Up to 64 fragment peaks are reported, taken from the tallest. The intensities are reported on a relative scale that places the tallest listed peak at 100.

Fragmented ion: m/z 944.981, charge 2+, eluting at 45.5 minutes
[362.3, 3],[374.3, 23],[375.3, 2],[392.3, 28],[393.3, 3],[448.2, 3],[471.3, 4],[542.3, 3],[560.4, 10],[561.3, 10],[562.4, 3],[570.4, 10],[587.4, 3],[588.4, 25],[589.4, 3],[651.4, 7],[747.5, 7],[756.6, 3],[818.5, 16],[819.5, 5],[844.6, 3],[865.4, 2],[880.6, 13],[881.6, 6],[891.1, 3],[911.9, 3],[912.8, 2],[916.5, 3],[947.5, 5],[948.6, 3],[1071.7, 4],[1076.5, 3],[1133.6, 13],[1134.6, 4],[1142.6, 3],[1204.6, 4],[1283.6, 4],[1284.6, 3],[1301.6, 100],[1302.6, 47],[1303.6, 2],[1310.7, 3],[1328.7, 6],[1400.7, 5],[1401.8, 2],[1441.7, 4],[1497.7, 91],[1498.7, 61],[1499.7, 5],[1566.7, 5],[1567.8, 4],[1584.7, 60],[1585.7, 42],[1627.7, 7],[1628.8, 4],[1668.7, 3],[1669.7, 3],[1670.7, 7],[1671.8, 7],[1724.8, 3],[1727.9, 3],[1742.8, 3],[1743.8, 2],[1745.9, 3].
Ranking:
* (+304.21)-SPVPAGEEAGELGESR - very high, 99%
Modified residues: an iTRAQ 8-plex tag on the N-terminus
Formula: C72[13C]7H129N22[15N]O30
Calculated mass: 1887.9481 Da
Backbone bonds with an ion: 12 of 15
Source protein: VPS39 subunit of HOPS complex (Vps39, A0A0G2KA50)
Position in protein: 644-659
Peak annotations:
448.2	y4
561.3	y5
747.5	y7
818.5	y8
947.5	y9
1076.5	y10
1133.6	y11
1204.6	y12
1301.6	y13
651.4	y13++
1400.7	y14
1497.7	y15
392.3	b1
588.4	b3
756.6	b5
1071.7	b8
1142.6	b9
1328.7	b11
1441.7	b12
1627.7	b14
374.3	y3-NH3
1283.6	y13-H2O
471.3	b2-H2O
570.4	b3-H2O
1310.7	b11-H2O
560.4	a3
375.3	y3-NH3 iso1
393.3	b1 iso1
562.4	y5 iso1
589.4	b3 iso1
819.5	y8 iso1
948.6	y9 iso1
1134.6	y11 iso1
1302.6	y13 iso1
1401.8	y14 iso1
1628.8	b14 iso1

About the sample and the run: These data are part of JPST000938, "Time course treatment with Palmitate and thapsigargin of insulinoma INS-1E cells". The analysed material came from Rattus rattus. The sample: material: INS-1E insulinoma cells; strain: INS-1E. Protease used: trypsin. Mass spectrometer LTQ Orbitrap Velos, fragmentation CID. Fragments were measured at unit resolution, so match them within 0.5 m/z.